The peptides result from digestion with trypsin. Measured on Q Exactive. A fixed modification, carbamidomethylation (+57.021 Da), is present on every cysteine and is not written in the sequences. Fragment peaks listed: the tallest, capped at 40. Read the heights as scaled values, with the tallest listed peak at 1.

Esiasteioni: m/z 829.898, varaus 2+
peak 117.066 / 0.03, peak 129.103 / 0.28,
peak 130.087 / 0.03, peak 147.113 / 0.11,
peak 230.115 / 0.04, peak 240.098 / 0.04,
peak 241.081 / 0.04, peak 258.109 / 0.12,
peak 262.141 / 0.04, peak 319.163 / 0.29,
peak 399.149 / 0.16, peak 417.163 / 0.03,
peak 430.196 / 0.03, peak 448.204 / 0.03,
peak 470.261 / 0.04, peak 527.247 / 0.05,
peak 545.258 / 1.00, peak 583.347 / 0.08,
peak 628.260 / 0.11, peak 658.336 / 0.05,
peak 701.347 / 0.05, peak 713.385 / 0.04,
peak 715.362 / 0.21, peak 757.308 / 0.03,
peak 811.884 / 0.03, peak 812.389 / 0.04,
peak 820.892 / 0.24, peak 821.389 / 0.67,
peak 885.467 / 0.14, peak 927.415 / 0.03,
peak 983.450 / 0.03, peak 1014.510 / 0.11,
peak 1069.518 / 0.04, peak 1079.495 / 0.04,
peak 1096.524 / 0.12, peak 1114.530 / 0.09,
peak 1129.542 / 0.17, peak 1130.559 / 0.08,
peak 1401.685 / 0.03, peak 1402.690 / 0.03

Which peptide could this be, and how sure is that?
QEGSKDEGLGLPEGDK [0.99]

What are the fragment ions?
545.258 is y5+; 821.389 is parent-NH3++; 319.163 is y3+; 129.103 is y1-H2O+; 820.892 is parent-H2O++; 715.362 is y7+; 1129.542 is y11+; 399.149 is internal-PEGD; 885.467 is y9+; 258.109 is b2+; 1096.524 is b11-H2O+; 147.113 is y1+; 628.260 is b6-NH3+; 1014.510 is y10+; 1114.530 is b11+; 658.336 is y6+; 527.247 is y5-H2O+; 701.347 is y14++; 241.081 is b2-NH3+; 262.141 is y2+; 230.115 is a2+; 240.098 is b2-H2O+; 1402.690 is y14+ M+1; 1401.685 is y14+; 448.204 is y4+; 757.308 is b7-NH3+; 927.415 is b9-NH3+; 130.087 is y1-NH3+; 430.196 is y4-H2O+; 983.450 is b10-H2O+

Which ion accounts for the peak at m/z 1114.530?
The ion b11+ gives the peak at m/z 1114.530; it corresponds to the first 11 residues (QEGSKDEGLGL), charge 1+.